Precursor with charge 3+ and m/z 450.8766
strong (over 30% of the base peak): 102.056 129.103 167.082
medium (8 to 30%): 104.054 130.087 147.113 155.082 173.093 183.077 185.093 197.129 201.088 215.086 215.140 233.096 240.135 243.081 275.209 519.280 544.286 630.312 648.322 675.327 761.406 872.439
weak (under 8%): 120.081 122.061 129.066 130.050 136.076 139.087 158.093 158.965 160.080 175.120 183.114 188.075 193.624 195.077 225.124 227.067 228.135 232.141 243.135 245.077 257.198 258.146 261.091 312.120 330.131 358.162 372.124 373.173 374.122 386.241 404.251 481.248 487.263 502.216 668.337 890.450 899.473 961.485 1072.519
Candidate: EMEAELEDEKK
Confidence: 99%
Formula: C55H91N13O24S
Precursor mass error: +4.4 ppm
Backbone bonds with an ion: 9 of 10
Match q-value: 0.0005
Source protein: Myosin-9 (MYH9, F6X485)
Residues: 1614-1624
Assignments: 147.113: y1; 275.209: y2; 404.251: y3; 519.280: y4; 648.322: y5; 761.406: y6; 890.450: y7; 961.485: y8; 481.248: y8²⁺; 261.091: b2; 129.103: y1-H2O; 130.087: y1-NH3; 257.198: y2-H2O; 386.241: y3-H2O; 193.624: y3-H2O²⁺; 630.312: y5-H2O; 872.439: y7-H2O; 1072.519: y9-H2O; 243.081: b2-H2O; 372.124: b3-H2O; 102.056: a1; 233.096: a2; 312.120: int(EAE-H2O); 330.131: int(EAE); 358.162: int(LED); 373.173: int(DEK); 374.122: int(EDE); 502.216: int(EDEK); 104.054: imm(M)
Probably mixed in: AGVMGPAGSR (2+), giving 129.066: b2; 175.120: y1; 228.135: b3; 487.263: y5; 544.286: y6; 675.327: y7

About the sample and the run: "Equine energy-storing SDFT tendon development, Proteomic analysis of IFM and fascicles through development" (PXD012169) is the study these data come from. Organism of origin: Equus caballus. The sample: material: superficial digital flexor tendon interfascicular matrix. The digestion used trypsin. What were the spectra measured on? Q Exactive.